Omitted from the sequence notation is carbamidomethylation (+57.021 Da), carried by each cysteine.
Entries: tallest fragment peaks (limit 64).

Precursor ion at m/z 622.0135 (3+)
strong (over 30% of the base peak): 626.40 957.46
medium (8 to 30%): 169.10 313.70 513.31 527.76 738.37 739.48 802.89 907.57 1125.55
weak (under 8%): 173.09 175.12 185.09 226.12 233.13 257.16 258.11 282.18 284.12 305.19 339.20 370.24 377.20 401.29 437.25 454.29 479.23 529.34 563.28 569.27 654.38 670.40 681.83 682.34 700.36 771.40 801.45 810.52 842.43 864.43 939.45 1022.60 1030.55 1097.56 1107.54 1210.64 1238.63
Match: ESDRVIAADPAIPQLLR
Assignment confidence: confident
Mods: none
Elemental formula: C81H138N24O26
Calculated monoisotopic mass: 1863.0214 Da
Intensity explained: 84%
Bonds covered: 10 of 16
From protein: Nitrilase/cyanide hydratase and apolipoprotein N-acyltransferase (MSMEG_3347, A0QXL6)
Location: 123-139
Neutral mass: 1863.019 Da
Peak annotations:
175.12,y1
401.29,y3
529.34,y4
626.40,y5
313.70,y5(2+)
739.48,y6
370.24,y6(2+)
810.52,y7
907.57,y8
454.29,y8(2+)
1022.60,y9
700.36,b6
771.40,b7
842.43,b8
957.46,b9
479.23,b9(2+)
527.76,b10(2+)
1125.55,b11
563.28,b11(2+)
1238.63,b12
305.19,y5-17(2+)
569.27,b5-18
682.34,b6-18
377.20,b7-18(2+)
939.45,b9-18
1107.54,b11-18
1097.56,a11
1210.64,a12
169.10,PA internal
226.12,PQ internal
258.11,AAD internal
282.18,PAI internal
284.12,ADP internal
339.20,IPQ internal

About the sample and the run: The sample was obtained from Mycolicibacterium smegmatis. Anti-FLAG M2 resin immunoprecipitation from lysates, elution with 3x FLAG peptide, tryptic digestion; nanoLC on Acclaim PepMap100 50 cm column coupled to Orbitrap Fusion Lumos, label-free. Experimental condition: material: cells; genotype: ApeB-FLAG; treatment: anhydrotetracycline induction; dose: 10 ng/mL anhydrotetracycline; time: stationary phase (24 h); medium: Middlebrook 7H9 with 0.2% glycerol and 0.05% Tween 80; extract: anti-FLAG immunoprecipitation eluate. Proteins were cut into peptides with trypsin. Precursors were fragmented using HCD; instrument: Orbitrap Fusion Lumos.